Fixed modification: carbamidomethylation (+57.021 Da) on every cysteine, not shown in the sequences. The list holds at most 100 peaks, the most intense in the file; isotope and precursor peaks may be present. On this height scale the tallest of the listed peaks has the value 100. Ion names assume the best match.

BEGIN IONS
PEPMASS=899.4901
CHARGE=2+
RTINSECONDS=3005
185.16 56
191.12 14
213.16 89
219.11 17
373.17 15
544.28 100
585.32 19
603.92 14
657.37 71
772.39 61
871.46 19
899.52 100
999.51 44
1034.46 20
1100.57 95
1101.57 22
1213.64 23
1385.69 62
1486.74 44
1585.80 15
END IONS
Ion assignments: 544.28 is y5 | 1100.57 is y10 | 213.16 is b2 | 657.37 is y6 | 1385.69 is y13 | 772.39 is y7 | 185.16 is a2 | 999.51 is y9 | 1486.74 is y14 | 1213.64 is y11 | 1101.57 is y10 13C | 871.46 is y8 | 585.32 is b6 | 373.17 is int. VTGD | 1585.80 is y15
Peptide: IVVTGDITQVDLPSGQR
Estimated probability: 99%
Theoretical neutral mass: 1796.9632 Da
Precursor error: +1.3 ppm
Matched intensity: 82%
Bonds covered: 10 of 16
From protein: PhoH-like protein (RAM_33990, A0A9R0P2R5)
Residues: 219-235
Measured neutral mass: 1796.966 Da

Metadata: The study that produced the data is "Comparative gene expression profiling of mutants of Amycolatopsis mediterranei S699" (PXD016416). Organism(s): Amycolatopsis mediterranei S699. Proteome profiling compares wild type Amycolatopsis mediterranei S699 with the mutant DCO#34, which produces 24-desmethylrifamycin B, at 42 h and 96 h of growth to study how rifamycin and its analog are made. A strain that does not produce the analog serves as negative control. Proteolysis was carried out with trypsin. Instrument: Q Exactive.